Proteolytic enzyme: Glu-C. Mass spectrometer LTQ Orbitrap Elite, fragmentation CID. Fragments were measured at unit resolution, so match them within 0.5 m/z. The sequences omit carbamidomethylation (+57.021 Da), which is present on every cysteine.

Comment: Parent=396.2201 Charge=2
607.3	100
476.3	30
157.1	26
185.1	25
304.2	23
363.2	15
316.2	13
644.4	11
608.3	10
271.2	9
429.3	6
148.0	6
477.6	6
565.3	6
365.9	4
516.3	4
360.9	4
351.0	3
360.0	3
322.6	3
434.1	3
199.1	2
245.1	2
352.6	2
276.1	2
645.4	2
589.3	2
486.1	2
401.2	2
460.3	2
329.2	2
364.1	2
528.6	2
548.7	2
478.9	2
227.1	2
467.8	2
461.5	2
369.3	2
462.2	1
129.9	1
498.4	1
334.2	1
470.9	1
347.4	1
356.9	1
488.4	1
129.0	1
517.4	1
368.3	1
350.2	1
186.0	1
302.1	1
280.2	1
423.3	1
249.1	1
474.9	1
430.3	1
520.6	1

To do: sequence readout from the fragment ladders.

The precursor is at m/z 396.2201, its charge is 2+, and its neutral mass is 790.426 Da.

In the y series, reading runs from the C-terminus and begins at water plus a proton (19.018):
y1 148.0: +129.0 = E
y2 276.1: +128.1 = K/Q
y3 363.2: +87.1 = S
y4 476.3: +113.1 = L/I
y5 607.3: +131.0 = M
Gap from the last y ion to MH+: 184.1 = a gap that fits A + L/I, or P + S (order open)

b series, N-terminal end first, starting from the mass of a proton (1.007):
b2 185.1: +184.1 = a gap that fits A + L/I, or P + S (order open)
b3 316.2: +131.1 = M
b4 429.3: +113.1 = L/I
b5 516.3: +87.0 = S
b6 644.4: +128.1 = K/Q
Remainder from the last b ion to MH+ minus water: 129.0 = E

Combined: <gap 184.1>MLS(K/Q)E. These steps give only the mass of each gap. Read L as L or I.

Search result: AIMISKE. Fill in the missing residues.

Gap 184.1 -> AI (184.121)
Total: 790.426 Da calculated, 790.426 Da from the precursor.

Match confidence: very strong
Peak assignments: 148.0 = y1 | 157.1 = a2 | 185.1 = b2 | 276.1 = y2 | 304.2 = y5++ | 316.2 = b3 | 360.9 = y6++ | 363.2 = y3 | 364.1 = y3 isotope | 429.3 = b4 | 430.3 = b4 isotope | 476.3 = y4 | 516.3 = b5 | 517.4 = b5 isotope | 607.3 = y5 | 608.3 = y5 isotope | 644.4 = b6 | 645.4 = b6 isotope